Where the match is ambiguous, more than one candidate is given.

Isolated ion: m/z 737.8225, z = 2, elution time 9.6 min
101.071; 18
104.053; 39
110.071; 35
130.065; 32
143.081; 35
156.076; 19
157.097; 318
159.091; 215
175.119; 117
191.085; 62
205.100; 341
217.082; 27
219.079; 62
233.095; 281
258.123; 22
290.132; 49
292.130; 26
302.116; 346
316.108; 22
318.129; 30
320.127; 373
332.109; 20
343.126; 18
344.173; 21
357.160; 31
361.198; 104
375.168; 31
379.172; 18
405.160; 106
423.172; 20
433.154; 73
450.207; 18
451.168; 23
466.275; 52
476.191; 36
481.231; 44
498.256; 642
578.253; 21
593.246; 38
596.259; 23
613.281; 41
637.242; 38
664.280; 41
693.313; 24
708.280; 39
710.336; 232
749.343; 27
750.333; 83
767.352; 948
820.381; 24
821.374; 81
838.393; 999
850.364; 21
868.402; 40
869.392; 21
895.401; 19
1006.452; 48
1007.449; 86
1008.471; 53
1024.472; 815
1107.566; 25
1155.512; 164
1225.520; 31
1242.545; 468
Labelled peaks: 104.053: imm(M), 110.071: imm(H), 159.091: imm(W), 175.119: y1, 191.085: int MS-CO, 205.100: a2, 219.079: int MS, 233.095: b2, 258.123: int WA, 290.132: int MW-CO, 292.130: a3, 302.116: b3-H2O, 318.129: int MW, 320.127: b3, 344.173: y2-NH3, 361.198: y2, 405.160: int SMW, 423.172: a4, 433.154: b4-H2O, 451.168: b4, 481.231: y3-NH3, 498.256: y3, 596.259: y4-NH3, 613.281: y4, 637.242: b5, 693.313: y5-NH3, 708.280: b6, 710.336: y5, 749.343: y6-H2O, 750.333: y6-NH3, 767.352: y6, 820.381: y7-H2O, 821.374: y7-NH3, 838.393: y7, 1006.452: y8-H2O, 1007.449: y8-NH3, 1024.472: y8, 1155.512: y9, 1225.520: y10-NH3, 1242.545: y10
Likeliest peptide: TMSMWAGPDHWR
P(correct): 0.99
Runners-up: -
Elemental formula: C65H91N19O17S2 | Explained intensity: 88% | Bonds covered: 10 of 11 | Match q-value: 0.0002 | Neutral mass: 1473.630 Da | Order taken from the database: T1-M2

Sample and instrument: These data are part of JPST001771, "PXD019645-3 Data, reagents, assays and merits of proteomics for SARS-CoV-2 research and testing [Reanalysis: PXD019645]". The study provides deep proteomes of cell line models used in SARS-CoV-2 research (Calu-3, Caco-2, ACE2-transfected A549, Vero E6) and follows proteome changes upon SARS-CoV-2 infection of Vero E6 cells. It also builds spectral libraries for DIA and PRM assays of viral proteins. The sample: material: cells. For digestion, trypsin was used. Data acquired on Orbitrap Fusion Lumos.